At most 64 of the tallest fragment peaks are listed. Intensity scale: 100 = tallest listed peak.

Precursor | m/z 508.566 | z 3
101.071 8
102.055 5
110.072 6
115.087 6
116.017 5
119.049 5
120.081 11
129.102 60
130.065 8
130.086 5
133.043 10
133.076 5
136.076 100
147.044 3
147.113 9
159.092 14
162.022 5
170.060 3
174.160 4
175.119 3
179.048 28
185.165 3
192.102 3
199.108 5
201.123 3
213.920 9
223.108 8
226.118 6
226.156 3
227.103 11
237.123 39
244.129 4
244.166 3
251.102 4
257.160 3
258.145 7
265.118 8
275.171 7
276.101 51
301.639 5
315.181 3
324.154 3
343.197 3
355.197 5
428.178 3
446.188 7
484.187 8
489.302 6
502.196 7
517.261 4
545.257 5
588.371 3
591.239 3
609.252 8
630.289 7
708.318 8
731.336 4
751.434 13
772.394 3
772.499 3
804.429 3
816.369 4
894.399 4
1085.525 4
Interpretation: YSDKDVWKPEPC(cam)
Assignment confidence: very high, 99%
Modifications: carbamidomethylation on C12 | Intensity explained: 52% | Bond coverage: 7 of 11 | Measured neutral mass: 1522.676 Da | Termini: one end was not made by the enzyme | Residues the ladder does not order: Y1-S2, D3-D5, P9-E10
Peaks accounted for: 136.076 = Imm-Y | 276.101 = y2 | 179.048 = y1 | 159.092 = Imm-W | 227.103 = int. PE | 133.043 = Imm-C(cam) | 609.252 = b5 | 223.108 = a2 | 708.318 = b6 | 484.187 = y4-H2O | 630.289 = y5 | 502.196 = y4 | 446.188 = int. SDKD | 355.197 = int. KPE | 199.108 = int. PE-CO | 102.055 = Imm-E | 894.399 = b7 | 251.102 = b2 | 244.129 = int. DK | 816.369 = y6 | 324.154 = int. PEP | 591.239 = b5-H2O | 343.197 = int. KDV | 226.156 = int. KP | 315.181 = int. WK

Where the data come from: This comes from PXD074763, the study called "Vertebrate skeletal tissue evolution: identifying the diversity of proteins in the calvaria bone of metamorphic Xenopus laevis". This sample is of Xenopus laevis origin. Experimental condition: material: calvaria bone (frontoparietal); time: stage NF60 (metamorphic tadpole). Proteins were digested with trypsin. Fragmentation was carried out by HCD, with Q Exactive HF-X as the instrument.